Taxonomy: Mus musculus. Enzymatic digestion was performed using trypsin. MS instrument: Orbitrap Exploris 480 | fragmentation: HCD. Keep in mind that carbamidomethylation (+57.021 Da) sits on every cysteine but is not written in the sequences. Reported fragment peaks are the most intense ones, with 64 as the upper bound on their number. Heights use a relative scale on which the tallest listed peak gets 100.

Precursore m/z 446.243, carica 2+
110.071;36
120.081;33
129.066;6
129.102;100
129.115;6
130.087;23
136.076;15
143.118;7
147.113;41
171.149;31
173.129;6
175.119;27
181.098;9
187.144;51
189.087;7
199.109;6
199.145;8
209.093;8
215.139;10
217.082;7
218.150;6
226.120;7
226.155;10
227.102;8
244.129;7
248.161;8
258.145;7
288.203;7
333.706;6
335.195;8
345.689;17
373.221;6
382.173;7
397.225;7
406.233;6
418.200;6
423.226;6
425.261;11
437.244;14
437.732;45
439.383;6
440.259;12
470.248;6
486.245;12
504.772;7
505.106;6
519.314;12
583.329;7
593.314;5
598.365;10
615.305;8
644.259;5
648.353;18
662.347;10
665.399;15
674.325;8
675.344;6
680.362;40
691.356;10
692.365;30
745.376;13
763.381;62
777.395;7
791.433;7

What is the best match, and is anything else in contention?
KDELASTK, probability 99%

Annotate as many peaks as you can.
y1-H2O = 129.102, y1-NH3 = 130.087, y1 = 147.113, b2-H2O = 226.120, b2-NH3 = 227.102, b2 = 244.129, y2 = 248.161, y3 = 335.195, y4 = 406.233, prec-H2O²⁺ = 437.244, prec-NH3²⁺ = 437.732, y5 = 519.314, y6 = 648.353, b7 = 745.376, y7 = 763.381

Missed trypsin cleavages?
1, namely after K1.

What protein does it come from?
B-cell receptor-associated protein 31 (Bcap31, Q61335), residues 191 to 198.

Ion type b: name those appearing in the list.
b2 and b7.

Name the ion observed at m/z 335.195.
Peak m/z 335.195 -> y3: the last 3 residues (STK), charge 1+.